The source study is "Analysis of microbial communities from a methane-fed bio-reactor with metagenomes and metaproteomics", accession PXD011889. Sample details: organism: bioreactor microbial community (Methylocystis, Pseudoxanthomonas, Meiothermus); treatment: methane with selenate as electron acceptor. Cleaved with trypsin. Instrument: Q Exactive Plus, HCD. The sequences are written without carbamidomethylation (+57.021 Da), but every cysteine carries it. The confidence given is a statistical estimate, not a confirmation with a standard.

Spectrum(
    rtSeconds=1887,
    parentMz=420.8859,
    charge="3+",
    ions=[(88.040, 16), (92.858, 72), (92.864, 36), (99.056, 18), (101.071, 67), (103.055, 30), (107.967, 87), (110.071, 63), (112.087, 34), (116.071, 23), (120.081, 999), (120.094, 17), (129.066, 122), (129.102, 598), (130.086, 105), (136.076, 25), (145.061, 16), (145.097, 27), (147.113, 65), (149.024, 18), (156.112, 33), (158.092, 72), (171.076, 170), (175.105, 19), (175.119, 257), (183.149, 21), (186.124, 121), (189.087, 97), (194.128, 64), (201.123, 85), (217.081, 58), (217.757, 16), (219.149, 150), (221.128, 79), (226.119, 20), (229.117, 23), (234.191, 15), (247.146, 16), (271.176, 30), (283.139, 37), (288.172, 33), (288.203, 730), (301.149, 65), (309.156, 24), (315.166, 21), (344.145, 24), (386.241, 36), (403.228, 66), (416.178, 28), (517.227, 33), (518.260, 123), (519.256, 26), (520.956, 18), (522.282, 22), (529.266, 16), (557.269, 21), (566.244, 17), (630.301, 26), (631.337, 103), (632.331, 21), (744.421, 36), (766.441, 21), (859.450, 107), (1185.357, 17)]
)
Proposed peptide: KGDESLIDDIR
Conf.: confident
Close rivals: none
Mods: none
Elemental formula: C52H89N15O21
Theoretical neutral mass: 1259.6357 Da
Precursor error: +0.1 ppm
Explained intensity: 33%
Backbone bonds with an ion: 8 of 10
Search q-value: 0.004
Specificity: one end was not made by the enzyme
Fragment assignments: 88.04 is imm. D; 112.09 is imm. R-NH3; 158.09 is y1-NH3; 175.12 is y1; 186.12 is b2; 271.18 is y2-NH3; 283.14 is b3-H2O; 288.20 is y2; 301.15 is b3; 344.15 is internal IDD; 403.23 is y3; 517.23 is b5; 518.26 is y4; 529.27 is y9-H2O^2+; 630.30 is b6; 631.34 is y5; 744.42 is y6